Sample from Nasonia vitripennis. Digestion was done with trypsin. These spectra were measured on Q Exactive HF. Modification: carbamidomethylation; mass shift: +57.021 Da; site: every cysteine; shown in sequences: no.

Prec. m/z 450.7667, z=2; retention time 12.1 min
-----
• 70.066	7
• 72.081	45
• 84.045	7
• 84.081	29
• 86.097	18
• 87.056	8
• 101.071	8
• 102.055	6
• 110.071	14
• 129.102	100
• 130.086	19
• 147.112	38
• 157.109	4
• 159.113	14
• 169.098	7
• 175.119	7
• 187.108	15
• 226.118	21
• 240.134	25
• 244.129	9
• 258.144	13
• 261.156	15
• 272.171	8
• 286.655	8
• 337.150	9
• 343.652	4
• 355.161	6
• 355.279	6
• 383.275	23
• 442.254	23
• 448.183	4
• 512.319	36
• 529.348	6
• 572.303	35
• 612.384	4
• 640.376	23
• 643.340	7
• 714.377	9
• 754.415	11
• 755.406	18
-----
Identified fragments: 84.05 [imm. E-H2O]; 84.08 [imm. K-NH3]; 86.10 [imm. L/I]; 87.06 [imm. N]; 101.07 [imm. Q]; 102.06 [imm. E]; 129.10 [y1-H2O]; 130.09 [y1-NH3]; 147.11 [y1]; 244.13 [y2-NH3]; 261.16 [y2]; 355.28 [a3]; 383.28 [b3]; 442.25 [p-NH3++]; 512.32 [b4]; 612.38 [a5]; 640.38 [b5]; 754.42 [b6]
First choice: RLLEQNK (very high)
Molecular formula: C38H69N13O12; Calculated mass: 899.5189 Da; Error: -0.0 ppm; Explained intensity: 57%; Backbone bonds with an ion: 4 of 6; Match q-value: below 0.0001; Protein's organism: Nasonia vitripennis; Neutral mass: 899.519 Da